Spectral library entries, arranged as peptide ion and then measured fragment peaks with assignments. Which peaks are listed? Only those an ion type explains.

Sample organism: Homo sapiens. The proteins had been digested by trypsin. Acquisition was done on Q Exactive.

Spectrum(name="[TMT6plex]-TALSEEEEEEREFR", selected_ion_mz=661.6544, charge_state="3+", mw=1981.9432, ms2=[(112.087, 14, "imm. R-NH3"), (120.080, 23, "imm. F"), (158.092, 21, "y1-NH3"), (175.118, 84, "y1"), (230.169, 100, "cleaved tag"), (303.222, 16, "a1"), (322.186, 43, "y2"), (331.217, 39, "b1"), (368.689, 10, "y5²⁺"), (402.254, 31, "b2"), (451.228, 10, "y3"), (515.337, 22, "b3"), (584.359, 12, "b4-H2O"), (602.370, 16, "b4"), (731.411, 18, "b5"), (860.453, 13, "b6")])
ID confidence: 99%

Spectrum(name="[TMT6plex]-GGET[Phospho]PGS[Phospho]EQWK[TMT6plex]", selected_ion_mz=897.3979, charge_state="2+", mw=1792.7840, ms2=[(230.170, 100, "cleaved tag"), (287.191, 9, "b1"), (344.213, 7, "b2"), (376.275, 59, "y1"), (445.260, 12, "a3"), (473.255, 16, "b3"), (556.292, 49, "b4-H3PO4"), (562.356, 11, "y2"), (1042.553, 9, "y7-H3PO4")])
ID confidence: 99%